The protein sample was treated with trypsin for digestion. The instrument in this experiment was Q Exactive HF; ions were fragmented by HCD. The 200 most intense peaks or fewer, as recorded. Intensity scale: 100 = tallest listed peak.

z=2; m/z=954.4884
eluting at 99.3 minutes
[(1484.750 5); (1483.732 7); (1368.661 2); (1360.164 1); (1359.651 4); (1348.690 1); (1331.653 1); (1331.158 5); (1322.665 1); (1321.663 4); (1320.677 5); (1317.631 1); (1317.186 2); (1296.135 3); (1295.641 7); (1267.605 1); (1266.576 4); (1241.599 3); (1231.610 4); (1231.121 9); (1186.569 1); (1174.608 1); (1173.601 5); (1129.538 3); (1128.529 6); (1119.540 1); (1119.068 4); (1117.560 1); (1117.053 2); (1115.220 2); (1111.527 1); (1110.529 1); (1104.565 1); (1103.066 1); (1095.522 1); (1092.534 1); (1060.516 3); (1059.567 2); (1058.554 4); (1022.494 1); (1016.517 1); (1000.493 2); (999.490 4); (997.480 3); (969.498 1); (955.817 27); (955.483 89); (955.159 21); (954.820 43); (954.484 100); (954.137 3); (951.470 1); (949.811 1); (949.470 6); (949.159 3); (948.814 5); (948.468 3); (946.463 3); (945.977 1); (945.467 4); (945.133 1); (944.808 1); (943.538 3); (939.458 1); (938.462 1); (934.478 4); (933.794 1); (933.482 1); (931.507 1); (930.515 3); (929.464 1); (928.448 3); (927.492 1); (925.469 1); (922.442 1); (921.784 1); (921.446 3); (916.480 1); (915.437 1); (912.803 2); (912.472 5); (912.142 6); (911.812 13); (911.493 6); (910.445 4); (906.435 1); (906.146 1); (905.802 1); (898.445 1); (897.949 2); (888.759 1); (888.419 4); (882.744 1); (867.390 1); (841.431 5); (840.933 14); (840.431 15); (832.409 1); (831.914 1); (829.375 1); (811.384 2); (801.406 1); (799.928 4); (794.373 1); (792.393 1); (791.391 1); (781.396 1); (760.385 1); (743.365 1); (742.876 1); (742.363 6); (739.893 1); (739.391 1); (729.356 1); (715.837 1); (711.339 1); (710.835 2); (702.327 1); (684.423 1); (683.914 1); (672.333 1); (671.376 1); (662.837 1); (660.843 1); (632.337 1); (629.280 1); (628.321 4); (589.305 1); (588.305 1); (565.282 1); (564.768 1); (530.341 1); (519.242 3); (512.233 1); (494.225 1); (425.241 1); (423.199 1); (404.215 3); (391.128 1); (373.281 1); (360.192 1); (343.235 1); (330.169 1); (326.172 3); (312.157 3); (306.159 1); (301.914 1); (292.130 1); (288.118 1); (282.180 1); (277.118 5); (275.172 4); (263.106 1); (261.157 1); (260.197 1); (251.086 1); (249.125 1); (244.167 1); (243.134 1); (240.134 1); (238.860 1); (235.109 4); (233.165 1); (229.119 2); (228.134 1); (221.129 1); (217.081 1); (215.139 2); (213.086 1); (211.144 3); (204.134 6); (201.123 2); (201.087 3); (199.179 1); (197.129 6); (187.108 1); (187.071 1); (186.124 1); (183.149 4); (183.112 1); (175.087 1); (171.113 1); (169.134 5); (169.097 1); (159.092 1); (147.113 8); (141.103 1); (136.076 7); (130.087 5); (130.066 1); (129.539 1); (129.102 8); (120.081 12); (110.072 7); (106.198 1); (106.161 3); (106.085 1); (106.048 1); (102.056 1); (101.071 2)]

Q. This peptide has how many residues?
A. 15 residues long.

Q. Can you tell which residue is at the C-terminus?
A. Lysine, written K.

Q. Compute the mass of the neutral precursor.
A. 1906.962 Da = 2 × (m/z − 1.00728).

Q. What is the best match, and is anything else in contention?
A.
1. IDPVYFDDNWLNRIK 99%

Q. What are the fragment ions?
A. 120.08 [imm(F)] | 129.10 [y1-H2O] | 130.09 [y1-NH3] | 136.08 [imm(Y)] | 147.11 [y1] | 159.09 [imm(W)] | 201.12 [a2] | 229.12 [b2] | 260.20 [y2] | 312.16 [int. DPV] | 326.17 [b3] | 360.19 [int. PVY] | 425.24 [b4] | 530.34 [y4] | 588.31 [b5] | 660.84 [y10++] | 742.36 [y11++] | 831.91 [y13-NH3++] | 832.41 [y13-NH3++ M+1] | 840.43 [y13++] | 840.93 [y13++ M+1] | 841.43 [y13++ M+2] | 897.95 [y14++] | 898.45 [y14++ M+1] | 943.54 [y7] | 945.47 [precursor-H2O++] | 945.98 [precursor-H2O++ M+1] | 954.48 [precursor++] | 1173.60 [y9] | 1174.61 [y9 M+1] | 1320.68 [y10] | 1483.73 [y11]
Likely co-fragmented peptide: GWLRDPNASPGDAGEQAIRQILDEAGK (3+, m/z 955.49): 204.13 [y2] | 275.17 [y3] | 404.22 [y4] | 519.24 [y5] | 628.32 [b5] | 997.48 [b9]